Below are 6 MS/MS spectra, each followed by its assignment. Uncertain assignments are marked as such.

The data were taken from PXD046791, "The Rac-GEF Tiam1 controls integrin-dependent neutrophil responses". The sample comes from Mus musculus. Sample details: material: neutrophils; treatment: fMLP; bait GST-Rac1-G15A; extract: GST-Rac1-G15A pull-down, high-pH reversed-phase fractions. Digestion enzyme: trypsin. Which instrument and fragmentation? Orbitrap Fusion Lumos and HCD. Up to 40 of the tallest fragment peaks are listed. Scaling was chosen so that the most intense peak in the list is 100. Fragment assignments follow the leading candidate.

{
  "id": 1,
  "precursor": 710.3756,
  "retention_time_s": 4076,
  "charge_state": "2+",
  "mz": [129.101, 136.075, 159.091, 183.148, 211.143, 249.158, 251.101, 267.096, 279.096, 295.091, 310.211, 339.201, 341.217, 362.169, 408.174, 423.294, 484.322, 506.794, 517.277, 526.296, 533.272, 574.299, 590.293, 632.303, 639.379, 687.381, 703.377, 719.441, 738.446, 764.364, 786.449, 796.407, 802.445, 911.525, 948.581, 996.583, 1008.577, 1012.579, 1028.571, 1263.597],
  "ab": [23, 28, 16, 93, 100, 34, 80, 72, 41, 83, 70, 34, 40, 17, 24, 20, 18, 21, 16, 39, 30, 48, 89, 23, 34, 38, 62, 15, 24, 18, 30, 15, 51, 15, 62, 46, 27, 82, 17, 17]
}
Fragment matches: nothing assigned
Candidate peptides: no confident match

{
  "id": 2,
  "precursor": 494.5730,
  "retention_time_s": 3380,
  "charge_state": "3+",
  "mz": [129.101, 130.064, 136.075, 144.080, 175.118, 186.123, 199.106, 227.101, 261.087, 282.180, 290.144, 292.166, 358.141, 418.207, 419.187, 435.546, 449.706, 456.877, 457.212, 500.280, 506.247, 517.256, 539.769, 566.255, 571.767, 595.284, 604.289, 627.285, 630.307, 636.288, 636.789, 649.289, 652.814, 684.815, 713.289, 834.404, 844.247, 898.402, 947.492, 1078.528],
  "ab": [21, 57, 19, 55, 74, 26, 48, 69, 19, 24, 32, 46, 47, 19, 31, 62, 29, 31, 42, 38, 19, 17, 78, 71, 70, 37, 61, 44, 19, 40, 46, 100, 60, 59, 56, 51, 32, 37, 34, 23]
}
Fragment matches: 175.118 is y1, 290.144 is y2, 419.187 is y3, 566.255 is y4, 713.289 is y5, 898.402 is y6, 449.706 is y6++, 506.247 is y7++, 571.767 is y8++, 636.288 is y9++, 684.815 is y10++, 456.877 is y10+++, 649.289 is y5-CH4SO, 834.404 is y6-CH4SO, 947.492 is y7-CH4SO, 1078.528 is y8-CH4SO, 539.769 is y8-CH4SO++, 604.289 is y9-CH4SO++, 627.285 is y9-H2O++, 652.814 is y10-CH4SO++, 358.141 is int. PEM, 457.212 is y10+++ isotope, 636.789 is y9++ isotope
Candidate peptides:
- LPEMLK(cam)M(ox)FEDR | good
Theoretical neutral mass: 1480.7054 Da | From protein: Glutathione S-transferase class-mu 26 kDa isozyme (P08515) | Residues the ladder does not order: none

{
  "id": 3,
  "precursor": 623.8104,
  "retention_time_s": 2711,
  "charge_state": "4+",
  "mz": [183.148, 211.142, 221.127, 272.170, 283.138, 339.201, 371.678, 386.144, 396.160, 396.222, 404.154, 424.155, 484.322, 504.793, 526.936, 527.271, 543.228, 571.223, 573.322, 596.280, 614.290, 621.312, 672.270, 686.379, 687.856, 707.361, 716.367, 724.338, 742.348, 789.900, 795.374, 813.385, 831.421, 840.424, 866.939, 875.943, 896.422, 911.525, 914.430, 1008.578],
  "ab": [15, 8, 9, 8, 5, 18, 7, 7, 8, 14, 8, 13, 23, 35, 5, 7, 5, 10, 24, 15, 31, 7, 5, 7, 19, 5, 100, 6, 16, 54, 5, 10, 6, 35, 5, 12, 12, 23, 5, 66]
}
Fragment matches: nothing assigned
Candidate peptides: no peptide assigned

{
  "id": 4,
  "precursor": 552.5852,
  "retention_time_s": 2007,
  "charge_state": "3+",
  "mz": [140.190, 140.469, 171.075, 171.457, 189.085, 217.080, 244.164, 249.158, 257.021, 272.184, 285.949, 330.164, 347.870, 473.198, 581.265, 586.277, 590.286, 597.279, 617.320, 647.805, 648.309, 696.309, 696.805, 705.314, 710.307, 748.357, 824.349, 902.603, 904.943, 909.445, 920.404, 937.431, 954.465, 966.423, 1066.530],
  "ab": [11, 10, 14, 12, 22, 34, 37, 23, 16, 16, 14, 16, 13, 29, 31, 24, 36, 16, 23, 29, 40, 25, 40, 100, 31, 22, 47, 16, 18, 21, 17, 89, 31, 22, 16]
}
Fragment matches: 217.080 is b2, 330.164 is b3, 581.265 is b5, 710.307 is b6, 824.349 is b7, 937.431 is b8, 590.286 is b11++, 647.805 is b12++, 705.314 is b13++, 920.404 is b8-NH3, 696.309 is b13-H2O++, 696.805 is b13-NH3++, 189.085 is a2, 648.309 is b12++ isotope
Candidate peptides:
- TDLNHENLKGGDDLD | firm
Theoretical neutral mass: 1654.7435 Da | From protein: Creatine kinase M-type (Ckm, P07310) | Residues the ladder does not order: T1-D2, N4-H5, K9-G11, L14-D15

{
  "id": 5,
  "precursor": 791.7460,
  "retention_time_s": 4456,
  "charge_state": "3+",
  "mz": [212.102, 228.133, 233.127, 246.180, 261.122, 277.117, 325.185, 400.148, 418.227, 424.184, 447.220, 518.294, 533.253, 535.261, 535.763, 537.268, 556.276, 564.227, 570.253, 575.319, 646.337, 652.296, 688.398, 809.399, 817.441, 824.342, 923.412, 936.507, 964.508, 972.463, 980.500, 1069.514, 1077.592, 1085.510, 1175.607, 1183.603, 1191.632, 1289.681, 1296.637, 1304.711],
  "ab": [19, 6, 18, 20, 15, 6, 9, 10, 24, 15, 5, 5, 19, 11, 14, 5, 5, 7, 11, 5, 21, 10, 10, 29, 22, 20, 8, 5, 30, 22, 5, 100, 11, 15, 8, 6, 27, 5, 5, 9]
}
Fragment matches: 246.180 is y2, 418.227 is y4, 533.253 is y5, 646.337 is y6, 809.399 is y7, 972.463 is y8, 1069.514 is y9, 535.261 is y9++, 1296.637 is y11, 518.294 is b4, 575.319 is b5, 688.398 is b6, 817.441 is b7, 964.508 is b8, 1077.592 is b9, 1191.632 is b10, 1304.711 is b11, 228.133 is int. LN, 233.127 is int. PY-CO, 261.122 is int. PY, 277.117 is int. FE, 325.185 is int. NLP, 424.184 is int. PYY, 447.220 is int. FELG, 537.268 is int. LPYY, 652.296 is int. PYYID, 535.763 is y9++ isotope
Candidate peptides:
- KFELGLEFLNLPYYIDGDVK | fair

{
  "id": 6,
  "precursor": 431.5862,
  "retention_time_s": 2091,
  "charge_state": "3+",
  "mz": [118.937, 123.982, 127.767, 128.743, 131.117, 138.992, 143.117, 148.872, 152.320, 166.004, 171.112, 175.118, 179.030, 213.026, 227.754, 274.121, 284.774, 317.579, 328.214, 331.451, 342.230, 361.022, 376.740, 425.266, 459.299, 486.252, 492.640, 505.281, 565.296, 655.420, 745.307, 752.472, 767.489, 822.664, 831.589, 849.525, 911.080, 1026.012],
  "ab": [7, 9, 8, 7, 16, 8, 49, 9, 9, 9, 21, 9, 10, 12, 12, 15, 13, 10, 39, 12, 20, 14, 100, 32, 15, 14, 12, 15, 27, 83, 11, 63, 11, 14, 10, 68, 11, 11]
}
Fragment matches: 175.118 is y1, 459.299 is y3, 655.420 is y5, 328.214 is y5++, 752.472 is y6, 376.740 is y6++, 849.525 is y7, 425.266 is y7++, 505.281 is y8++, 171.112 is b2, 143.117 is a2, 274.121 is int. LC(cam)
Candidate peptides:
- AVLC(cam)PPPVK(fo)KR | tentative
- AVLC(cam)PPPVKK(fo)R | speculative
The site of the modification is ambiguous.
From protein: Ras-related C3 botulinum toxin substrate 1 (Rac1, P63001)